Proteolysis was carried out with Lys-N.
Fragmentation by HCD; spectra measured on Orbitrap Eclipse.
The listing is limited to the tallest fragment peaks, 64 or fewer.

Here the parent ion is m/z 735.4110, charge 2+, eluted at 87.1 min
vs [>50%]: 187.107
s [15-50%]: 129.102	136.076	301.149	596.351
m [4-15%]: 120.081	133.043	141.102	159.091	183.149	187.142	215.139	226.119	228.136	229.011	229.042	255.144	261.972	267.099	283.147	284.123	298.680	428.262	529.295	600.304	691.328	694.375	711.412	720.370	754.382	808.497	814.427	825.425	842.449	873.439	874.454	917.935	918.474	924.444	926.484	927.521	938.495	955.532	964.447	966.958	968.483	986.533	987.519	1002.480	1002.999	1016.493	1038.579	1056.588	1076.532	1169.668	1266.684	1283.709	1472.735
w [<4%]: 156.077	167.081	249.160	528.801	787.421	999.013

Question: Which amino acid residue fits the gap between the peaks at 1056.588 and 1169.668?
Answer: Difference 113.080, in line with leucine or isoleucine (L/I) (residue mass 113.084).

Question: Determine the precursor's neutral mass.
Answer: 1468.807 Da, found by subtracting 1.00728 from the m/z and multiplying the difference by 2.

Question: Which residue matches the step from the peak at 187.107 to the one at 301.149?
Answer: Delta = 114.042; match: asparagine (N) (residue mass 114.043).

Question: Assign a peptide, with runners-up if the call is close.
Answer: KNLINQMLTINPA - 99%

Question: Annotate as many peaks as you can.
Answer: 187.11 is y_2 | 226.12 is b_2-NH3 | 284.12 is y_3-NH3 | 301.15 is y_3 | 528.80 is b_9^2+ | 711.41 is b_6 | 825.43 is b_7-NH3 | 842.45 is b_7 | 955.53 is b_8 | 1038.58 is b_9-H2O | 1056.59 is b_9 | 1169.67 is b_10 | 1266.68 is b_11-NH3 | 1283.71 is b_11
Apparently also in the isolation window: KGYLGPEQLPDC[+57.0215]LKGC[+57.0215]DVVVIPAGVPR/4 at m/z 735.14, with 428.26 is y_4 | 596.35 is y_6 | 808.50 is y_8 | 873.44 is b_8 | 986.53 is b_9